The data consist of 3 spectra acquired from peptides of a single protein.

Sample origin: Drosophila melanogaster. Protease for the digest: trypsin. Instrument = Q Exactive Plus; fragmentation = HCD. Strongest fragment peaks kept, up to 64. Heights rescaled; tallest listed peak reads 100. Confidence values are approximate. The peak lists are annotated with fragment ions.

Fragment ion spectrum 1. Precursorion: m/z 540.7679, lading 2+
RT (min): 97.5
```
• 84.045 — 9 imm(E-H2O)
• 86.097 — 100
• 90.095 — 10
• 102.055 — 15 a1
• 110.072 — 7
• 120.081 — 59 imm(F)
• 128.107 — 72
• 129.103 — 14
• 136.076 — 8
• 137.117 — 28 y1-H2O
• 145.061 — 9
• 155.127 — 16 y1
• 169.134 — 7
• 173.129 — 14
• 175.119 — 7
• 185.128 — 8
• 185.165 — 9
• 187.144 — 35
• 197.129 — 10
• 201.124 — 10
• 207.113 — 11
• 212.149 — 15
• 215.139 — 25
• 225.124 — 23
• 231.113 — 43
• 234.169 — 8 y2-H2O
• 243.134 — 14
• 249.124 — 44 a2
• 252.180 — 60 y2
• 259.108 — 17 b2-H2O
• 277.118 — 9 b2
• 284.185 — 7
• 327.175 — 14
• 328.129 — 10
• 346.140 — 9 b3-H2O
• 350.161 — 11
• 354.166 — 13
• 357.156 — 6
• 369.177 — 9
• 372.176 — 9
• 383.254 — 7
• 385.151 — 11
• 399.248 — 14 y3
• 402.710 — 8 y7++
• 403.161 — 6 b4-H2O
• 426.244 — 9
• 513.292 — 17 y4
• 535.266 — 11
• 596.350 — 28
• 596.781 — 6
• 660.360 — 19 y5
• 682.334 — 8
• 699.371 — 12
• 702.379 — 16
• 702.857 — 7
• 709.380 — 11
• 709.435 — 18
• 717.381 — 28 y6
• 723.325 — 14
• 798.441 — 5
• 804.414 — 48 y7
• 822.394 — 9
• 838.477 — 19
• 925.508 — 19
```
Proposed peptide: EFSGFNFPK(+8) (99%)

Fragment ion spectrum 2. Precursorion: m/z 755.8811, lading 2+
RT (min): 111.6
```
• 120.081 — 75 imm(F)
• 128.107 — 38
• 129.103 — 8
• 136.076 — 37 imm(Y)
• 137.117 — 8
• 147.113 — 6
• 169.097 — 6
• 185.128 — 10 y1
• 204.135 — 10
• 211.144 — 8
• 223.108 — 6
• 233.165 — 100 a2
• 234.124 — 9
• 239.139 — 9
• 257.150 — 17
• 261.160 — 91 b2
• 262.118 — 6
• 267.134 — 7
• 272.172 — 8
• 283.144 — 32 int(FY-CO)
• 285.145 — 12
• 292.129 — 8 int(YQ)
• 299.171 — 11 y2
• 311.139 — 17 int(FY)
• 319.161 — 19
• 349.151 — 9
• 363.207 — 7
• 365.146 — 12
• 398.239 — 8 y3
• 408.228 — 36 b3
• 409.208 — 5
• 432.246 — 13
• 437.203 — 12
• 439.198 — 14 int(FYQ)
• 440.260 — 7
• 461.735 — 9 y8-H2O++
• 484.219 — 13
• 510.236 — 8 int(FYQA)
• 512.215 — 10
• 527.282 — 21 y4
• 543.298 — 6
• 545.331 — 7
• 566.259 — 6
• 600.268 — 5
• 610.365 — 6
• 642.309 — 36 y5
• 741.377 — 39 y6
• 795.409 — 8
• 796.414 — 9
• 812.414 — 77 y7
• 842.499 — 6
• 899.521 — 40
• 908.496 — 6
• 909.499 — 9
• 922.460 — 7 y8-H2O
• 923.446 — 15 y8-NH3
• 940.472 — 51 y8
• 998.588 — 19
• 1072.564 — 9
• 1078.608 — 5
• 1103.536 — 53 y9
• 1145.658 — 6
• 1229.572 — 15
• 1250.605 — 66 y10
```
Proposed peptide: FIFYQAVDEVNR(+10) (99%)

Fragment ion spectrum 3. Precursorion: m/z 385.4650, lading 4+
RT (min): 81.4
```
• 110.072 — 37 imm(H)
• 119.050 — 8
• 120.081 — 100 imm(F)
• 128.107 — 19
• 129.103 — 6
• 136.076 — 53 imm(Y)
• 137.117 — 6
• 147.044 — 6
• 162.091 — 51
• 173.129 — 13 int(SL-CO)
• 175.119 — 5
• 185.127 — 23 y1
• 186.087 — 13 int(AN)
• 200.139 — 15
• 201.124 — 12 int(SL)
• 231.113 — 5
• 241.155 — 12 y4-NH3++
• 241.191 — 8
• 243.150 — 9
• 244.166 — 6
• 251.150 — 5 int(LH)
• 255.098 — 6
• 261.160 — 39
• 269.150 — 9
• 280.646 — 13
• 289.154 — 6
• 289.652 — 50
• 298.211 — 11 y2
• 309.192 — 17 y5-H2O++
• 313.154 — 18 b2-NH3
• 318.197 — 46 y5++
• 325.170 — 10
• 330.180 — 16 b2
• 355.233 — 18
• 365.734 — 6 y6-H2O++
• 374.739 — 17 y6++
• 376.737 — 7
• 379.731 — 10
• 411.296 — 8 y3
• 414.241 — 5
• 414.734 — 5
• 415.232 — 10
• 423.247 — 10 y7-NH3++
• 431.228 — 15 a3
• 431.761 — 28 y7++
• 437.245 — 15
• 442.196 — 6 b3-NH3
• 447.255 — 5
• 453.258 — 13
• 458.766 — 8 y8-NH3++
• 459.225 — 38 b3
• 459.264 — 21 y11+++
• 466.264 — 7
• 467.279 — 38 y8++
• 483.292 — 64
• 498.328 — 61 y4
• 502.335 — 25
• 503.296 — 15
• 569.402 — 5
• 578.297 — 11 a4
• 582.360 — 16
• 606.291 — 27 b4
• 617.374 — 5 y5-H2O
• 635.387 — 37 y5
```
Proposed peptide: YR(+10)EFANLHSLLR(+10) (99%)

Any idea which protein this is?
LD13361p (Snx27, Q9W486).

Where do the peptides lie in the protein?
YREFANLHSLLR (202-213), EFSGFNFPK (215-223), FIFYQAVDEVNR (382-393).

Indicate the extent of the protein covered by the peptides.
A total of 33 of 531 residues (6%).